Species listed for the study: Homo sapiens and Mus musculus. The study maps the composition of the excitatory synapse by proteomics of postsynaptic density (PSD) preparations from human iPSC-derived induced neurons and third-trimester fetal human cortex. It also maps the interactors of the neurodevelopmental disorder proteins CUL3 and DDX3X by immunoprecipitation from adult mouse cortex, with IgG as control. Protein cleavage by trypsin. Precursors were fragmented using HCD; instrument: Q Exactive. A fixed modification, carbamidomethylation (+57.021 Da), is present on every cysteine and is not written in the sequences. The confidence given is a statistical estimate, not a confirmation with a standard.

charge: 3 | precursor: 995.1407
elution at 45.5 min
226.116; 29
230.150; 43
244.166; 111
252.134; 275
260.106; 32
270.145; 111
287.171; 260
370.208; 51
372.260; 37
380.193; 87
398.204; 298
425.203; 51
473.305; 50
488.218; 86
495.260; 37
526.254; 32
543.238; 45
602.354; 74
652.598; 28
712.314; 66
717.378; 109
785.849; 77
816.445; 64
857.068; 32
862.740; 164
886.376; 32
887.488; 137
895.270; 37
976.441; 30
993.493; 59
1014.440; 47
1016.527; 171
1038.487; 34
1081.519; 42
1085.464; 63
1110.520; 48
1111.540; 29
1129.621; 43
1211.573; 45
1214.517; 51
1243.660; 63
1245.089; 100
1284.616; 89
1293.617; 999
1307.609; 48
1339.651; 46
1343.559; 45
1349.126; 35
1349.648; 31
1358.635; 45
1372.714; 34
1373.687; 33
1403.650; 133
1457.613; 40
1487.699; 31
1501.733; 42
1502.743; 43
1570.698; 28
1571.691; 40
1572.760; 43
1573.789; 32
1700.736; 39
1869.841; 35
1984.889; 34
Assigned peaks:
244.17 y2
372.26 y3
473.31 y4
602.35 y5
717.38 y6
816.45 y7
887.49 y8
1016.53 y9
1129.62 y10
1243.66 y11
1372.71 y12
1501.73 y13
1572.76 y14
1081.52 y20++
1245.09 y23++
1293.62 y24++
270.15 b3
398.20 b4
495.26 b5
1284.62 y24-H2O++
1349.13 y25-NH3++
252.13 b3-H2O
380.19 b4-H2O
370.21 a4
230.15 int TK
425.20 int PPTE
526.25 int PPTET
1502.74 y13 M+1
Assignment: (+26)-ATAQPPTETGESSQAEENIEAVDETKPK
Estimated confidence: 85%
Modified residues: an acetaldehyde adduct on the N-terminus | Precursor error: +2.0 ppm | Intensity explained: 63% | Bonds covered: 17 of 27 | Source protein: Neuromodulin (GAP43, P17677) | Protein positions: 191-218 | Order not fixed by the main ion series: A1-A3, P6-E8, T9-Q14, P27-K28